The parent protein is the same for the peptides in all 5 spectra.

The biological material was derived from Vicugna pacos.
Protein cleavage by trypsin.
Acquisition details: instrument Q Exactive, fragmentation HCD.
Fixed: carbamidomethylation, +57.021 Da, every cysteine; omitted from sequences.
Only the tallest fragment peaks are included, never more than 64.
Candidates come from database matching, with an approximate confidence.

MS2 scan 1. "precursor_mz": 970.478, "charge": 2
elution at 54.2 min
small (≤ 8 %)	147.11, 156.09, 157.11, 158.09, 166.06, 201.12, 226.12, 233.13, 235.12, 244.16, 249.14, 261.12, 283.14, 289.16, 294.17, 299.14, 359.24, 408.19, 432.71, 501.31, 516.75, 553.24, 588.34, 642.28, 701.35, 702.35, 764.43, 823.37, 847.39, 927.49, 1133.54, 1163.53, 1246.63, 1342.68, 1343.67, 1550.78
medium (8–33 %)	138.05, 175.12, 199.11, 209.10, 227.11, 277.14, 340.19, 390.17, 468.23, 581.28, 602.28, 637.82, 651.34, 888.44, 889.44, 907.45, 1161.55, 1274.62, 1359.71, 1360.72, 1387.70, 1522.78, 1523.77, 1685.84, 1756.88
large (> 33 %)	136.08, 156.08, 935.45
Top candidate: RHPYFYAPELLYYAH
Confidence: 99%
Close rivals: none
Identified fragments:
y_1+	156.08
immonium Y	136.08
b_7+	935.45
b_9+	1161.55
y_2+	227.11
b_9++	581.28
internal PEL	340.19
a_11+ isotope	1360.72
a_11+	1359.71
b_10+	1274.62
a_12+	1522.78
y_3+	390.17
b_7++	468.23
y_2-H2O+	209.10
b_2-NH3+	277.14
a_7+	907.45
b_10++	637.82
b_11+	1387.70
b_2+	294.17
internal HP	235.12
internal PY	261.12
b_12+	1550.78
a_10+	1246.63
internal PYF	408.19
internal PY-CO	233.13
b_8++	516.75
b_6-NH3+	847.39
y_4+	553.24
b_5+	701.35

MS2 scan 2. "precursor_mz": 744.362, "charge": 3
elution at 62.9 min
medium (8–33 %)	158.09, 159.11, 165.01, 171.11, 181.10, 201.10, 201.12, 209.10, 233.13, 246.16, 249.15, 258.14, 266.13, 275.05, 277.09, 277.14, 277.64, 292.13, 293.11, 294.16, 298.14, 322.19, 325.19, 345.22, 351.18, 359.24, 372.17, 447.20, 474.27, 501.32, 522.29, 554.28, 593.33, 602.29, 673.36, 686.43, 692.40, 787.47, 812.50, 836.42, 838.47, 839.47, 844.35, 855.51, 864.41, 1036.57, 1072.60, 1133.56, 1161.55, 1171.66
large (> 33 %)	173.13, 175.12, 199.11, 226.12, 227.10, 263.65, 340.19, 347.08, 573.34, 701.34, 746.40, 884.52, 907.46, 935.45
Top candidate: RHPYFYAPELLYYAHQY
Confidence: 99%
Close rivals: none
Identified fragments:
a_7+	907.46
b_5+	701.34
b_7+	935.45
b_6+	864.41
b_9+	1161.55
b_4+	554.28
y_3+	447.20
b_2+	294.16
y_2-H2O+	292.13
a_5+	673.36
a_6+	836.42
y_2-NH3+	293.11
b_2-NH3+	277.14
b_4++	277.64
y_6+	844.35
b_5++	351.18

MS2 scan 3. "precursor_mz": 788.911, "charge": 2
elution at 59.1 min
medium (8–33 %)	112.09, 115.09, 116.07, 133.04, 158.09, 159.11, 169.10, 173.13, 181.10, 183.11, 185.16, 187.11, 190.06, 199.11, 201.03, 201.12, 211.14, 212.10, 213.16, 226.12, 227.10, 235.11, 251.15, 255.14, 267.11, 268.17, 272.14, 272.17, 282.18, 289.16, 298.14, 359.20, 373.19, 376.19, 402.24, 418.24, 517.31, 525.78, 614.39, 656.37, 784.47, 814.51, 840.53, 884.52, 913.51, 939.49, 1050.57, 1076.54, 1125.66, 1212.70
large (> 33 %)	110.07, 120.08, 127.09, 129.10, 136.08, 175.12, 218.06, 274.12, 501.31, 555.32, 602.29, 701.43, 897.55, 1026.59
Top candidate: GCFSVEGPLLVAATR
Confidence: 99%
Close rivals: none
Identified fragments:
y_1+	175.12
immonium F	120.08
y_9+	897.55
y_10+	1026.59
b_2+	218.06
y_8+	840.53
y_1-NH3+	158.09
immonium C(cam)	133.04
y_12+	1212.70
y_4+	418.24
y_5+	517.31
y_11+	1125.66
internal GPL	268.17
immonium R-NH3	112.09
a_2+	190.06

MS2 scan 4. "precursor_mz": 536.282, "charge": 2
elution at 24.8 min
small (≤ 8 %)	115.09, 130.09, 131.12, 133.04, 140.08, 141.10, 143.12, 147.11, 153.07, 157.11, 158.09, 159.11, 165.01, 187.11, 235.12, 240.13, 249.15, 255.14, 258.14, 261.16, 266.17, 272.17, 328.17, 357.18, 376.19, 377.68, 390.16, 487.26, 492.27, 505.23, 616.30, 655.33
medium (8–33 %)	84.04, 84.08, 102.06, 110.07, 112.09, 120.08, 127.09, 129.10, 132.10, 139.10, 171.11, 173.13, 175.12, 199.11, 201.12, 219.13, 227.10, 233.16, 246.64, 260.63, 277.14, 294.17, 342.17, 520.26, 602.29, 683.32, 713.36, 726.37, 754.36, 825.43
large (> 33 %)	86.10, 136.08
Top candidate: RHPEYAVSL
Confidence: 99%
Close rivals: none
Identified fragments:
immonium L/I	86.10
immonium Y	136.08
y_1+	132.10
y_2+	219.13
immonium H	110.07
b_4+	520.26
b_2+	294.17
b_6+	754.36
b_4++	260.63
a_6+	726.37
b_5++	342.17
internal PE	227.10
immonium E-H2O	84.04
b_5+	683.32
immonium E	102.06
internal PE-CO	199.11
b_2-NH3+	277.14
immonium R-NH3	112.09
y_2-H2O+	201.12
internal AV	171.11
internal VS	187.11
internal PEY	390.16
b_6++	377.68
internal AV-CO	143.12
internal HP	235.12
internal VS-CO	159.11
internal AVS	258.14
a_2+	266.17
a_5+	655.33
a_4+	492.27
internal AVS-H2O	240.13

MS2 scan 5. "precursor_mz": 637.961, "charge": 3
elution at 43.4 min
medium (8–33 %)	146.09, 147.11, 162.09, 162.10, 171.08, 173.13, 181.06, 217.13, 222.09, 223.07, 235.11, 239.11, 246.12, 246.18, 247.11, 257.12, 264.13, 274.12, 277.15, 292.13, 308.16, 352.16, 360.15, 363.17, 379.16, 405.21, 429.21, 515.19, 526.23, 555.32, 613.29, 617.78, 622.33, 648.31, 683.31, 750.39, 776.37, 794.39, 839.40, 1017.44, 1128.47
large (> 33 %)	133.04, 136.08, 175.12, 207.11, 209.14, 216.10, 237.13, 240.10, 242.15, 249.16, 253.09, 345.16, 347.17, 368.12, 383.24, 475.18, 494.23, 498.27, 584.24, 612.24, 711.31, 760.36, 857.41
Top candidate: FSQYLQQCPFDDHVK
Confidence: 99%
Close rivals: none
Identified fragments:
y_7+	857.41
internal PFDDH	612.24
immonium Y	136.08
y_3+	383.24
b_3-H2O+	345.16
immonium C(cam)	133.04
internal PFDDHV	711.31
a_2+	207.11
internal PFDD	475.18
internal DDH	368.12
y_6+	760.36
internal SQY	379.16
b_3+	363.17
y_1+	147.11
internal QYL	405.21
b_4+	526.23
b_2+	235.11
internal PFD	360.15
y_2+	246.18
internal DHV	352.16
y_8+	1017.44
internal FDDH	515.19
y_9-NH3+	1128.47
y_7++	429.21
y_5+	613.29

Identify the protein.
Albumin (ALB, A0A6I9IHM8).

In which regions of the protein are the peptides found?
FSQYLQQCPFDDHVK (51-65), RHPYFYAPELLYYAH (168-182), RHPYFYAPELLYYAHQY (168-184), RHPEYAVSL (360-368), GCFSVEGPLLVAATR (589-603).

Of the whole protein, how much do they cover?
They cover 9% of the protein, 56 of its 607 residues.